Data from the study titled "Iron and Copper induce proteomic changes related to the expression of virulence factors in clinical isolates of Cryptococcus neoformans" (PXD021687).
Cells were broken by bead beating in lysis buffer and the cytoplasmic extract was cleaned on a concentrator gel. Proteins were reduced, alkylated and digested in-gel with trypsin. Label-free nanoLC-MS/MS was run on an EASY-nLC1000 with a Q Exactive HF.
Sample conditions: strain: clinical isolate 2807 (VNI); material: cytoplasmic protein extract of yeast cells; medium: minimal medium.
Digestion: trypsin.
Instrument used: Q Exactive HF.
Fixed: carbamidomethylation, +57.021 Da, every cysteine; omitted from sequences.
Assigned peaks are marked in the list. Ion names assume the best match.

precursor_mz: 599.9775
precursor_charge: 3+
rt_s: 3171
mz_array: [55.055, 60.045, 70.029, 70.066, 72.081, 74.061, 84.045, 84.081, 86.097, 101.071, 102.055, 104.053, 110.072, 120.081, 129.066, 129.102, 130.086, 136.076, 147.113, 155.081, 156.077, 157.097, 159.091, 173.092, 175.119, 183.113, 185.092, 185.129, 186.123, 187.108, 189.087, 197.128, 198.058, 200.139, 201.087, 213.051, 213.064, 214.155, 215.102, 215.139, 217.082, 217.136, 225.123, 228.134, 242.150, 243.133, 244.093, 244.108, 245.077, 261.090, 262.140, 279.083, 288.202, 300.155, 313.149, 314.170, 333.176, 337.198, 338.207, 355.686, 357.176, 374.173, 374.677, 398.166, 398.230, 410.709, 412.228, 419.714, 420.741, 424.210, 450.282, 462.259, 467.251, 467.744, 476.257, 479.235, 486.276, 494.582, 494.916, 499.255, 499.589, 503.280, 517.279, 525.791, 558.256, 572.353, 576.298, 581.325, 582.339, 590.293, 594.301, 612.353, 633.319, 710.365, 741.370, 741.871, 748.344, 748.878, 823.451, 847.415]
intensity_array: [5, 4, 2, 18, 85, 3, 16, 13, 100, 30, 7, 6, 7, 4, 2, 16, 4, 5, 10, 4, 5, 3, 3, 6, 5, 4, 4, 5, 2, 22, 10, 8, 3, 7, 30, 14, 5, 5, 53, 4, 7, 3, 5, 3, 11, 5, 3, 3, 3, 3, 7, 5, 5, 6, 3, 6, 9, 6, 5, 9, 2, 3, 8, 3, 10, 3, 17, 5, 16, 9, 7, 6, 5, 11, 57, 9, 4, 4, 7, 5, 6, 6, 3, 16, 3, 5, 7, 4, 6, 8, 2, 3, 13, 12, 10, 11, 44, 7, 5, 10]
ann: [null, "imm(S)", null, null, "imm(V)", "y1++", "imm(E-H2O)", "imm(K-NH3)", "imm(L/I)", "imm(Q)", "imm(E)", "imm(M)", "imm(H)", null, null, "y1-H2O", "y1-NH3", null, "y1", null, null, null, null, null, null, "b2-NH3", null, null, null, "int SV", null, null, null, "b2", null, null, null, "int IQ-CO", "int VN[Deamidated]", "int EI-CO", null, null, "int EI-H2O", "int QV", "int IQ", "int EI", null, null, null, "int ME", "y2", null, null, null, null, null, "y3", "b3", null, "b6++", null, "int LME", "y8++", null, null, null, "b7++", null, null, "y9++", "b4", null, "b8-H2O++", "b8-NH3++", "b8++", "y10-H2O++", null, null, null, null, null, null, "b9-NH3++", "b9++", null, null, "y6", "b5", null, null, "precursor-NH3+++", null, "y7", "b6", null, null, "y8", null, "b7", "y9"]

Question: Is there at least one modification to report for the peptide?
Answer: Yes, the peptide has deamidation on N10.

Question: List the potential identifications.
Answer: KAHLMEIQVN[Deamidated]GGSVADK
Probability correct: 99%
Also possible: none close

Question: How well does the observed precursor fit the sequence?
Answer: +0.9 ppm, based on a calculated m/z of 599.9770.